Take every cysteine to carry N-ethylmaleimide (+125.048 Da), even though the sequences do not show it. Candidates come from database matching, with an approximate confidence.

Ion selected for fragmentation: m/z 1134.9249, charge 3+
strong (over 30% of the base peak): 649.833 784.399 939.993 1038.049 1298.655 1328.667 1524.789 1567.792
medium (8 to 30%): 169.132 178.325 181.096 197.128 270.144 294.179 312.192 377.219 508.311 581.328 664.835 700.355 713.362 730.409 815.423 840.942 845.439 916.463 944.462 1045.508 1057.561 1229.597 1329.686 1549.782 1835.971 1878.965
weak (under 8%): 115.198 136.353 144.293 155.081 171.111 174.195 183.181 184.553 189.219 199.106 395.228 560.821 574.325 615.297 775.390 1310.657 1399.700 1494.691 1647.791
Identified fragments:
574.33 y5+
730.41 y7+
845.44 y8+
916.46 y9+
1045.51 y10+
1298.66 y13+
649.83 y13++
1399.70 y14+
700.36 y14++
1567.79 y16+
784.40 y16++
840.94 y17++
1878.97 y19+
939.99 y19++
1038.05 y21++
815.42 b9+
944.46 b10+
1057.56 b11+
1229.60 b13+
615.30 b13++
1328.67 b14+
664.84 b14++
713.36 b15++
1524.79 b16+
1835.97 b19+
1549.78 y16-H2O+
775.39 y16-H2O++
1310.66 b14-H2O+
155.08 int(PG)
169.13 int(VP-CO)
171.11 int(PT-CO)
181.10 int(PT-H2O)
197.13 int(VP)
199.11 int(PT)
270.14 int(PAT)
294.18 int(PVP)
312.19 int(PTL)
395.23 int(PVPT)
508.31 int(PVPTL)
581.33 int(PTLPAT)
Plausible peptides:
- KGESISAAAEIDGVPVPTLPATPGVEAN(+0.98)GVGEQIK (fairly high)
Mods: deamidation on N28
Chemical formula: C148H244N38O53
Monoisotopic mass: 3401.7566 Da
Explained intensity: 91%
Bond coverage: 16 of 34
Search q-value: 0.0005
Protein: D-lactate dehydratase (FGENESH: predicted gene_1.512, A0A0K3CBY2)
Position in protein: 184-218
Organism: Rhodotorula toruloides
Order taken from the database: K1-A9, D12-G13, P17-T18, P20-A21, P23-V25, G29-V30, G31-K35

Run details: The study covers Yarrowia lipolytica and Rhodotorula toruloides. Conditions of this sample: strain: IFO0880; material: cells; method: label-free data-dependent acquisition, Orbitrap Fusion Lumos. Digestion was done with trypsin. Spectra were acquired by HCD fragmentation.